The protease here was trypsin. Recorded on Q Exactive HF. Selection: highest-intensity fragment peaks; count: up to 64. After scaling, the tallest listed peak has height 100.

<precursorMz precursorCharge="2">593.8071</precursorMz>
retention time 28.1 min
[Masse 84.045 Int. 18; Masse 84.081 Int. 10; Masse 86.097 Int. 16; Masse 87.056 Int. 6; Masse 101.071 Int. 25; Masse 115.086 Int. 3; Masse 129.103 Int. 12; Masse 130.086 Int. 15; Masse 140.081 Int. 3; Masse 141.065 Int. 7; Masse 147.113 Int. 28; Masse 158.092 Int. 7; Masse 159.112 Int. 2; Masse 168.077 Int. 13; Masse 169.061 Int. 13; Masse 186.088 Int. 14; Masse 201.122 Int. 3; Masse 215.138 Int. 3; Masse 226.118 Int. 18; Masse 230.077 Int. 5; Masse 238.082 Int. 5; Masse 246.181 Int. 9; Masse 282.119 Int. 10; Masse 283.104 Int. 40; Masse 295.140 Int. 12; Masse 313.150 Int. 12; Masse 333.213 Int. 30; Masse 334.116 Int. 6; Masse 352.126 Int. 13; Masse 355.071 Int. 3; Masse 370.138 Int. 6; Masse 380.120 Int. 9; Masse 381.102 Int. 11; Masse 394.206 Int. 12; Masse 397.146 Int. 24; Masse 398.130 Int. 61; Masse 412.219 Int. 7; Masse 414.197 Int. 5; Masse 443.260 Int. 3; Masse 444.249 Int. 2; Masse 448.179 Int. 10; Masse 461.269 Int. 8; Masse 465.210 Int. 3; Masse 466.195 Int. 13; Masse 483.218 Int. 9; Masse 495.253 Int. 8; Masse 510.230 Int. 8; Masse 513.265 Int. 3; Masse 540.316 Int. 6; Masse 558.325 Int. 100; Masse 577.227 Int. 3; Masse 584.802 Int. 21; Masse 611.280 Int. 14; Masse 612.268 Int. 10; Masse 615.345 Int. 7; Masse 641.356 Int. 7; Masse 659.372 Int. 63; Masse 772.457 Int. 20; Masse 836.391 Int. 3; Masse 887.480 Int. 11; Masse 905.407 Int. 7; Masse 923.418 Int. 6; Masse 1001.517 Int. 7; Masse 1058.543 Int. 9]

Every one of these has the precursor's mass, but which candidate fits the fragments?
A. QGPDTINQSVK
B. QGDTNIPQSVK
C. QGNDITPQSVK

Choice C, QGNDITPQSVK. Matched fragment ions of the b and y series: 7 for A, 8 for B and 12 for C.

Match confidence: 99%
Peak identities: 84.045 [imm(Q-NH3)], 84.081 [imm(K-NH3)], 86.097 [imm(L/I)], 87.056 [imm(N)], 101.071 [a1], 129.103 [y1-H2O], 130.086 [y1-NH3], 147.113 [y1], 158.092 [a2], 168.077 [b2-H2O], 169.061 [b2-NH3], 186.088 [b2], 215.138 [internal IT], 226.118 [internal PQ], 230.077 [internal ND], 246.181 [y2], 282.119 [b3-H2O], 283.104 [b3-NH3], 295.140 [internal PQS-H2O], 313.150 [internal PQS], 333.213 [y3], 397.146 [b4-H2O], 398.130 [b4-NH3], 412.219 [internal PQSV], 414.197 [internal TPQS], 443.260 [y4-H2O], 444.249 [y8^2], 461.269 [y4], 510.230 [b5-H2O], 540.316 [y5-H2O], 558.325 [y5], 584.802 [precursor-H2O^2], 611.280 [b6-H2O], 612.268 [b6-NH3], 641.356 [y6-H2O], 659.372 [y6], 772.457 [y7], 836.391 [b8-H2O], 887.480 [y8], 923.418 [b9-H2O], 1001.517 [y9], 1058.543 [y10]